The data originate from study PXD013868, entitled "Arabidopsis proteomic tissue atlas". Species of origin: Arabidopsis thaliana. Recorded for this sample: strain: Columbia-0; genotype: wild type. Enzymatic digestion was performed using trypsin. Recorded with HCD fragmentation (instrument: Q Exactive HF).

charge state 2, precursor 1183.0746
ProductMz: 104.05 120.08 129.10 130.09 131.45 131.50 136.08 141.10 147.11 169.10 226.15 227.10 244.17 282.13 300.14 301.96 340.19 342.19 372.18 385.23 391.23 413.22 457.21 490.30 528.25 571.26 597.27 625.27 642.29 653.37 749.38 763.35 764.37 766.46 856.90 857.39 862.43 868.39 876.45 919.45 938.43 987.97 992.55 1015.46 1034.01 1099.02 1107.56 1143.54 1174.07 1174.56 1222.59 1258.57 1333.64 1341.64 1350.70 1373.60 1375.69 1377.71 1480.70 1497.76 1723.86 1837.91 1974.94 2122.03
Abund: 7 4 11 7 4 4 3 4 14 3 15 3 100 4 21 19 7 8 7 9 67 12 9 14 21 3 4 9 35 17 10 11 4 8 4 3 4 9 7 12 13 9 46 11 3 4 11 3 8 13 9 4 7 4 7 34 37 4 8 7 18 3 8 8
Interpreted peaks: 147.11 -> y1 +K, 244.17 -> y2 +P, 391.23 -> y3 +F, 490.30 -> y4 +V, 653.37 -> y5 +Y, 766.46 -> y6 +L, 992.55 -> y8 +PE, 1107.56 -> y9 +D, 1222.59 -> y10 +D, 1350.70 -> y11 +K, 1497.76 -> y12 +F, 749.38 -> y12^2, 1723.86 -> y14 +PE, 862.43 -> y14^2, 1837.91 -> y15 +N, 919.45 -> y15^2, 1099.02 -> y18^2 +MID, 169.10 -> b2 +AP, 300.14 -> b3 +M, 413.22 -> b4 +I, 528.25 -> b5 +D, 642.29 -> b6 +N, 868.39 -> b8 +PE, 1015.46 -> b9 +F, 1143.54 -> b10 +K, 1258.57 -> b11 +D, 1373.60 -> b12 +D, 856.90 -> b15^2 +PEL, 938.43 -> b16^2 +Y, 1974.94 -> b17 +V, 987.97 -> b17^2, 129.10 -> y1-H2O, 130.09 -> y1-NH3, 226.15 -> y2-H2O, 282.13 -> b3-H2O, 625.27 -> b6-NH3, 141.10 -> a2, 385.23 -> a4, 1174.07 -> precursor-H2O^2, 1174.56 -> precursor-NH3^2, 227.10 -> internal-PE, 340.19 -> internal-PEL, 342.19 -> internal-PMI, 457.21 -> internal-PMID, 571.26 -> internal-PMIDN, 104.05 -> imm. M, 120.08 -> imm. F, 136.08 -> imm. Y
Shortlist: {"APMIDNPEFKDDPELYVFPK": "very high, 99%"}
Mods: none
Chemical formula: C110H161N23O33S
Share of listed intensity explained: 83%
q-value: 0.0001
Observed mass: 2364.135 Da
Residues whose order the peaks leave open: A1-P2, P7-E8, P13-E14